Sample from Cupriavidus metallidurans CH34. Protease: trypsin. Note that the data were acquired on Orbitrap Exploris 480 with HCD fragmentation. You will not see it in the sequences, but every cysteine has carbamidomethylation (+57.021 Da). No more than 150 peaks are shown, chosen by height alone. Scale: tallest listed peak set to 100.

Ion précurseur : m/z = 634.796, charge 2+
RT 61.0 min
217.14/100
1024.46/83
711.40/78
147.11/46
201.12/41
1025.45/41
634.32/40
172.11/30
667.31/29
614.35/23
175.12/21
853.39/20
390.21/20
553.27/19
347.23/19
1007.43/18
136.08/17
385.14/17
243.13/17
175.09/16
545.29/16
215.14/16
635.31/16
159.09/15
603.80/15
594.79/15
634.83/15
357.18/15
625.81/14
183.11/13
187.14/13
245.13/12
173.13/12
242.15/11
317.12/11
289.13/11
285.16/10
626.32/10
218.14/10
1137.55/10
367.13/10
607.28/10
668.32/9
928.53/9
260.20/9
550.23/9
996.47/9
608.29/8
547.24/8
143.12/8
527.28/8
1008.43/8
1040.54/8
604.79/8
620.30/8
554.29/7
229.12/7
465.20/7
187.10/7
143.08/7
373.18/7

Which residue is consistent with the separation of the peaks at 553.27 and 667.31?
The gap equals 114.04 and corresponds to asparagine (N), which has a residue mass of 114.04.

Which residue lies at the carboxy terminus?
Arginine [R].

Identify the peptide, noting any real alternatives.
- MIGNWNYGTGR, firm

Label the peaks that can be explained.
- 136.08: imm(Y)
- 159.09: imm(W)
- 175.12: y1+
- 217.14: a2+
- 218.14: a2+ isotope
- 245.13: b2+
- 285.16: int(IGN)
- 373.18: y4-NH3+
- 390.21: y4+
- 553.27: y5+
- 667.31: y6+
- 668.32: y6+ isotope
- 853.39: y7+
- 1007.43: y9-NH3+
- 1008.43: y9-NH3+ isotope
- 1024.46: y9+
- 1137.55: y10+

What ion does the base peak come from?
m/z 217.14 corresponds to a2+, i.e. the first 2 residues (MI), charge 1+, minus CO.

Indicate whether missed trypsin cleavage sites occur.
It has none.

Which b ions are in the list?
b2.